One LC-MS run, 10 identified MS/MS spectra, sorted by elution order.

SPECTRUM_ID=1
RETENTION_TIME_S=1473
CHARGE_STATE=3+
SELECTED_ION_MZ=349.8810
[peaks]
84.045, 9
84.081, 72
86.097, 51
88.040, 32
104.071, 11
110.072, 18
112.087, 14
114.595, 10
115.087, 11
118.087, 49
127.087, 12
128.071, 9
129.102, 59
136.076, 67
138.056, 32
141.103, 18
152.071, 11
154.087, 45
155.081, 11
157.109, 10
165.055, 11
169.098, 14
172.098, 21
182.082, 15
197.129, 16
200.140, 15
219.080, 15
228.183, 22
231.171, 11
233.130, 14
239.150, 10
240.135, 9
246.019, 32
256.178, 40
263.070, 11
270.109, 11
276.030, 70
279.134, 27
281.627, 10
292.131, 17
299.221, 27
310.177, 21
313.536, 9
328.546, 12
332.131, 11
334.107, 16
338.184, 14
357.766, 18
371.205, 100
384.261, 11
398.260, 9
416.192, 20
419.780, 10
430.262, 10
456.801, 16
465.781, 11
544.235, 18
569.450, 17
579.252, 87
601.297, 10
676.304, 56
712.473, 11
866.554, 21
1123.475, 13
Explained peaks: 84.081 imm. K-NH3; 86.097 imm. L/I; 118.087 y_1; 88.040 imm. D; 866.554 b_8-CH4SO; 357.766 y_6²⁺; 334.107 b_3; 219.080 b_2; 328.546 prec-CH4SO³⁺; 155.081 b_2-CH4SO; 270.109 b_3-CH4SO; 465.781 b_8²⁺; 231.171 y_2
Candidate sequences: {"AM[Oxidation]DKKKVLV": "90%"}
Molecular formula: C46H86N12O13S; Theoretical neutral mass: 1046.6158 Da; Protein: 26S proteasome regulatory subunit 8 (PSMC5, P62195); Protein positions: 79-87; Taxon: Homo sapiens; Precursor neutral mass: 1046.621 Da; Order taken from the database: A1-M2, K4-V7

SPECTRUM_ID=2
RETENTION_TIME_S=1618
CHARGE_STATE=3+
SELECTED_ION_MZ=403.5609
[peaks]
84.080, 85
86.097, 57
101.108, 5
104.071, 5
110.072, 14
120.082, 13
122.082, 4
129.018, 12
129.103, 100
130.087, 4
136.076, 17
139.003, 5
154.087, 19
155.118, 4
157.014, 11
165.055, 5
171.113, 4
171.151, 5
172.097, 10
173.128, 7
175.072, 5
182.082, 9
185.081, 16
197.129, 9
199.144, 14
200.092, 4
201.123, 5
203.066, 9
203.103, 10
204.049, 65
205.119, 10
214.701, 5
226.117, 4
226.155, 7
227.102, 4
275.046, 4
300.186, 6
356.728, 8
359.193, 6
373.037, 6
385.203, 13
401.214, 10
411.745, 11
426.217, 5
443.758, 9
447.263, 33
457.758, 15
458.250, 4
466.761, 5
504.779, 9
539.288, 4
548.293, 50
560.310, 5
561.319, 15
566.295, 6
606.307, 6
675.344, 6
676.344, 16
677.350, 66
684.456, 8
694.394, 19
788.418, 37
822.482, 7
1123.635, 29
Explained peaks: 84.080 imm. K-NH3; 86.097 imm. L/I; 548.293 y_9²⁺; 447.263 y_7²⁺; 694.394 y_5; 136.076 imm. Y; 457.758 b_8²⁺; 411.745 y_6²⁺; 504.779 y_8²⁺; 182.082 y_1; 173.128 a_2; 822.482 y_6; 566.295 y_4; 201.123 b_2; 101.108 imm. K; 539.288 y_9-H2O²⁺
Candidate sequences: {"LSDAKKRDIY": "99%"}
Molecular formula: C53H89N15O17; Theoretical neutral mass: 1207.6561 Da; Precursor neutral mass: 1207.661 Da; Order taken from the database: R7-D8

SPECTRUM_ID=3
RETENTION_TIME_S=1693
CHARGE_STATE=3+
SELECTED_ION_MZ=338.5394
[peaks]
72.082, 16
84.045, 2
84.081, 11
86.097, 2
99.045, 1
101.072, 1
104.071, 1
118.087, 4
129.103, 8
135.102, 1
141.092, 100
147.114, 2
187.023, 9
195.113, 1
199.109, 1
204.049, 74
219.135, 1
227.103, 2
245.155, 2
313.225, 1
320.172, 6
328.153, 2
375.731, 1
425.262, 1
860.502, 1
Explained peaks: 72.082 imm. V; 84.081 imm. K-NH3; 118.087 y_1; 86.097 imm. L/I; 84.045 imm. E-H2O; 101.072 imm. Q; 313.225 b_3; 219.135 y_2
Candidate sequences: {"KLAKQPETV": "90%"}
Molecular formula: C45H80N12O14; Theoretical neutral mass: 1012.5917 Da; Protein: Mdm2-binding protein (MTBP, Q96DY7); Protein positions: 486-494; Taxon: Homo sapiens; Precursor neutral mass: 1012.596 Da; Order taken from the database: K1-A3, K4-E7

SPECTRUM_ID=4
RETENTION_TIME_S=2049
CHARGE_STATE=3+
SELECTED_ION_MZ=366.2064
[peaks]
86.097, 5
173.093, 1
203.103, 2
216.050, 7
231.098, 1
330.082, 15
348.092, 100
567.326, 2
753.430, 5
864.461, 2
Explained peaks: 86.097 imm. L/I; 753.430 y_6; 864.461 y_7-H2O; 567.326 y_4
Candidate sequences: {"LTESVTRKY": "90%"}
Molecular formula: C48H81N13O16; Theoretical neutral mass: 1095.5924 Da; Protein: Mitogen-activated protein kinase kinase kinase 3 (MAP3K3, Q99759); Protein positions: 461-469; Taxon: Homo sapiens; Precursor neutral mass: 1095.597 Da; Order taken from the database: L1-E3, S4-V5, T6-Y9

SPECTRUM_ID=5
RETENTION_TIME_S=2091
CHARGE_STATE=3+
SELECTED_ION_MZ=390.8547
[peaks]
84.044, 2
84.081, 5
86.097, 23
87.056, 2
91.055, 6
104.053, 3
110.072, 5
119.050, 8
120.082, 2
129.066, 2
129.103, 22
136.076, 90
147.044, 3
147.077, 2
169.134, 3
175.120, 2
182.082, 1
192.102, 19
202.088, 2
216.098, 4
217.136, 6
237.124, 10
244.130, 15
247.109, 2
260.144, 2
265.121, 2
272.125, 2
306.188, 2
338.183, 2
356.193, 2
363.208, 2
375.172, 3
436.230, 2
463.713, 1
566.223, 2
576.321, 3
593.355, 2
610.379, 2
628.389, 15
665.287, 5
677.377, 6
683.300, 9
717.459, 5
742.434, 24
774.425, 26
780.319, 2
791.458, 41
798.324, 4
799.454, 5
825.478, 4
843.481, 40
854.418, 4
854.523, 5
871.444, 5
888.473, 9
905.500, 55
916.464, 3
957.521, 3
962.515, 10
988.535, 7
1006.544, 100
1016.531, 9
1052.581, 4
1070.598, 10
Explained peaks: 86.097 imm. L/I; 683.300 y_6; 217.136 a_2; 110.072 imm. H; 84.081 imm. K-NH3; 665.287 y_6-H2O; 798.324 y_7; 104.053 imm. M; 338.183 y_3-H2O; 780.319 y_7-H2O; 356.193 y_3; 463.713 y_8²⁺
Candidate sequences: {"IMKDPDDHTV": "90%"}
Molecular formula: C49H79N13O18S; Theoretical neutral mass: 1169.5387 Da; Protein: NADH-cytochrome b5 reductase 3 (CYB5R3, P00387); Protein positions: 194-203; Taxon: Homo sapiens; Precursor neutral mass: 1169.542 Da; Order taken from the database: I1-M2, P5-D7, H8-V10
Probably co-isolated: YTNPTVRRY (3+, m/z 390.54): 182.082 y_1; 265.121 b_2; 593.355 y_4; 791.458 y_6; 905.500 y_7; 988.535 b_8; 1006.544 y_8

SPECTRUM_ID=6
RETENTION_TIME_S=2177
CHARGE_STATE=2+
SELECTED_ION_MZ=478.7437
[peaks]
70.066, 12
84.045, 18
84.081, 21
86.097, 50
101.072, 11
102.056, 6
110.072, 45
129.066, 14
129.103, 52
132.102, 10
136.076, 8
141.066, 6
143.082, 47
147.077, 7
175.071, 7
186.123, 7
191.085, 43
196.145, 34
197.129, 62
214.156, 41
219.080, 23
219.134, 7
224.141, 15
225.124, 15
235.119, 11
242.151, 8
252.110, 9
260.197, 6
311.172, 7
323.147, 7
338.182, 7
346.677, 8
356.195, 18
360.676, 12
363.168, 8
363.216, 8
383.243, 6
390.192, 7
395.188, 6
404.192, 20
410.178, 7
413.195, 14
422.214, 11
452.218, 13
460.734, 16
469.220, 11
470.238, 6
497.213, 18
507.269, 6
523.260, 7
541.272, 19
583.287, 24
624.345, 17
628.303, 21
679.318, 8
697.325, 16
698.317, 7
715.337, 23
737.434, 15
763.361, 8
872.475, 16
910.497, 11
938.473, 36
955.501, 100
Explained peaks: 86.097 imm. L/I; 110.072 imm. H; 214.156 a_2; 583.287 b_6-H2O; 715.337 y_7; 628.303 y_6; 404.192 b_8-H2O²⁺; 541.272 y_5; 356.195 y_3; 84.045 imm. Q-NH3; 697.325 y_7-H2O; 224.141 b_2-H2O; 225.124 b_2-NH3; 413.195 b_8²⁺; 452.218 y_4-H2O; 360.676 b_7-H2O²⁺; 101.072 a_1; 132.102 y_1; 242.151 b_2; 311.172 b_3-H2O; 410.178 SANH internal; 338.182 y_3-H2O; 523.260 y_5-H2O; 698.317 y_7-NH3; 219.134 y_2; 323.147 ANH internal; 470.238 y_4
Candidate sequences: {"QLSSANHSL": "99%"}
Molecular formula: C39H65N13O15; Theoretical neutral mass: 955.4723 Da; Protein: Homeobox protein cut-like 1 (CUX1, P39880); Protein positions: 256-264; Taxon: Homo sapiens; Precursor neutral mass: 955.473 Da; Order taken from the database: Q1-L2

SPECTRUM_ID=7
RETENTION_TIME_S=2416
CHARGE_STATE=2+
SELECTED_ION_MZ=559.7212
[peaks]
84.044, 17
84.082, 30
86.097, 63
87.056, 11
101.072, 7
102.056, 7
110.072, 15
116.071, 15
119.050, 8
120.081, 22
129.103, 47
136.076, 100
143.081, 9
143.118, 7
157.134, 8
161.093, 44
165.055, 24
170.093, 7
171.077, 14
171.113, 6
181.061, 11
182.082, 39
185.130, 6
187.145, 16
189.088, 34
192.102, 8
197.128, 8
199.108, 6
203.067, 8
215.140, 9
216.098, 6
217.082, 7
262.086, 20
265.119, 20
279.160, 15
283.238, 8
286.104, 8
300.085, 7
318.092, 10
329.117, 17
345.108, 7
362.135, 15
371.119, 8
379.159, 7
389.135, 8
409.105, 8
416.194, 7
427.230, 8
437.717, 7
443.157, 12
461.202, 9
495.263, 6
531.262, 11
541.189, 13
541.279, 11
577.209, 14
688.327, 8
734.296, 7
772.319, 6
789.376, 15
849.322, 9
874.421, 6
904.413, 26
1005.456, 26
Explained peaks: 136.076 imm. Y; 161.093 a_2; 182.082 y_1; 189.088 b_2; 265.119 y_2-CH4SO; 329.117 y_2; 171.077 b_2-H2O; 577.209 b_6; 443.157 y_3; 87.056 imm. N; 318.092 SDD internal; 286.104 b_3-H2O; 300.085 SDD-H2O internal; 379.159 y_3-CH4SO; 772.319 b_8-H2O
Candidate sequences: {"TSDDSAVNM[Oxidation]Y": "99%"}
Molecular formula: C44H67N11O21S; Theoretical neutral mass: 1117.4234 Da; Protein: Transmembrane protein 131-like (TMEM131L, A2VDJ0); Protein positions: 296-305; Taxon: Homo sapiens; Precursor neutral mass: 1117.428 Da; Order taken from the database: T1-S2, D3-A6

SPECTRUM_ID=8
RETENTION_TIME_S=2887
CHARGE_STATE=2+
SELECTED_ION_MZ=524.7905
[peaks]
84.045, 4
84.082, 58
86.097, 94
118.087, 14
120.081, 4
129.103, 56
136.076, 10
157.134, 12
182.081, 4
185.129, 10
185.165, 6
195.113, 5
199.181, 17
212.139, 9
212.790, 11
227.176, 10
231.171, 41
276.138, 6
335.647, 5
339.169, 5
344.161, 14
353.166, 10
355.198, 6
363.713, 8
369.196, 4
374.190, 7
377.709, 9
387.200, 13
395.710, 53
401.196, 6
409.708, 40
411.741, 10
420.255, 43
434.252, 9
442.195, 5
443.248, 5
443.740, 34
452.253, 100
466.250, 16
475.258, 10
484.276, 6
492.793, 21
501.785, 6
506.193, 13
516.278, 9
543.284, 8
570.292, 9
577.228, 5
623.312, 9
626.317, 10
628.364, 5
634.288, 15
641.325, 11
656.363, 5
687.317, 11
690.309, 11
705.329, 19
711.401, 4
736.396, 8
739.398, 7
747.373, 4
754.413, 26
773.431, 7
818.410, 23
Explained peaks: 86.097 imm. L/I; 84.082 imm. K-NH3; 231.171 y_2; 409.708 b_7²⁺; 754.413 b_7-CH4SO; 818.410 b_7; 492.793 prec-CH4SO²⁺; 705.329 b_6; 466.250 b_8²⁺; 634.288 b_5; 118.087 y_1; 344.161 b_6-H2O²⁺; 506.193 b_4; 641.325 b_6-CH4SO; 687.317 b_6-H2O; 353.166 b_6²⁺; 516.278 prec-NH3²⁺; 212.139 b_2-CH4SO; 570.292 b_5-CH4SO; 401.196 b_7-NH3²⁺; 276.138 b_2; 442.195 b_4-CH4SO
Candidate sequences: {"KM[Oxidation]DDKALLV": "99%"}
Molecular formula: C45H81N11O15S; Theoretical neutral mass: 1047.5634 Da; Protein: 26S proteasome non-ATPase regulatory subunit 11 (PSMD11, O00231); Protein positions: 159-167; Taxon: Homo sapiens; Precursor neutral mass: 1047.566 Da; Order taken from the database: K1-M2

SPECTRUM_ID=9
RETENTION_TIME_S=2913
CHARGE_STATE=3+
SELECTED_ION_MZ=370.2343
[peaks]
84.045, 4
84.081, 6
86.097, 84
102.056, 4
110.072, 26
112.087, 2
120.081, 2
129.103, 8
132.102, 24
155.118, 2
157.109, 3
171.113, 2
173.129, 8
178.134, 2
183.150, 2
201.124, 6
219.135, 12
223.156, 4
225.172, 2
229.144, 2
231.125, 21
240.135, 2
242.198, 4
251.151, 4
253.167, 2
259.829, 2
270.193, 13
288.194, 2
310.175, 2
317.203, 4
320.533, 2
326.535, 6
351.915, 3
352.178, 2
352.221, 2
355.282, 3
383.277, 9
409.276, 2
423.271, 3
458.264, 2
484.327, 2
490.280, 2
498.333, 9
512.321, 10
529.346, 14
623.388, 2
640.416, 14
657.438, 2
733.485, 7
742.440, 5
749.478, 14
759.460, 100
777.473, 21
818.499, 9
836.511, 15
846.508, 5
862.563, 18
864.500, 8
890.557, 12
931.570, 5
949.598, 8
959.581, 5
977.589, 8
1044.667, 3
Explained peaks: 759.460 b_6-H2O; 86.097 imm. L/I; 110.072 imm. H; 132.102 y_1; 777.473 b_6; 862.563 a_7; 640.416 b_5; 749.478 a_6; 270.193 b_2; 890.557 b_7; 219.135 y_2; 512.321 b_4; 383.277 b_3; 977.589 b_8; 949.598 a_8; 84.081 imm. K-NH3; 201.124 y_2-H2O; 959.581 b_8-H2O; 242.198 a_2; 102.056 imm. E; 251.151 HI internal; 223.156 HI-CO internal; 84.045 imm. E-H2O; 355.282 a_3; 484.327 a_4; 112.087 imm. R-NH3; 623.388 b_5-NH3; 253.167 b_2-NH3
Candidate sequences: {"RLLEKHISL": "99%"}
Molecular formula: C50H89N15O13; Theoretical neutral mass: 1107.6764 Da; Protein: Transient receptor potential cation channel subfamily M member 1 (TRPM1, Q7Z4N2); Protein positions: 228-236; Taxon: Homo sapiens; Precursor neutral mass: 1107.681 Da; Order taken from the database: R1-L2

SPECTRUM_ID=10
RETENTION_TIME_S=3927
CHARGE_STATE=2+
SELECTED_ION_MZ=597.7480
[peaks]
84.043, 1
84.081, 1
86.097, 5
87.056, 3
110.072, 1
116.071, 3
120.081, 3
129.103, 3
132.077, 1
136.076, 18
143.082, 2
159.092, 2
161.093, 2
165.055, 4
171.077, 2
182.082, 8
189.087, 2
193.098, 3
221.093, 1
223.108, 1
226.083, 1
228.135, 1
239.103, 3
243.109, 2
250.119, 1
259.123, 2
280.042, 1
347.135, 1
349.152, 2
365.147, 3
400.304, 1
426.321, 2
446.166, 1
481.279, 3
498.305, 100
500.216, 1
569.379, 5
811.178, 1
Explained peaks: 136.076 imm. Y; 182.082 y_1; 239.103 y_2; 365.147 b_3; 87.056 imm. N; 159.092 imm. W; 349.152 y_3-H2O; 223.108 a_2; 84.043 imm. Q-NH3; 221.093 y_2-H2O; 347.135 b_3-H2O
Candidate sequences: {"YSNYWNQGY": "90%"}
Molecular formula: C56H67N13O17; Theoretical neutral mass: 1193.4778 Da; Protein: Heterogeneous nuclear ribonucleoprotein D0 (HNRNPD, Q14103); Protein positions: 294-302; Taxon: Homo sapiens; Precursor neutral mass: 1193.481 Da; Order taken from the database: Y1-N3, Y4-Q7

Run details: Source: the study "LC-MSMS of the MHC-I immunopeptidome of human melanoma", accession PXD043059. This sample is of Homo sapiens origin. Recorded for this sample: extract: MHC class I immunoprecipitated peptides. Sample preparation did not include digestion with a protease. Acquisition instrument: orbitrap.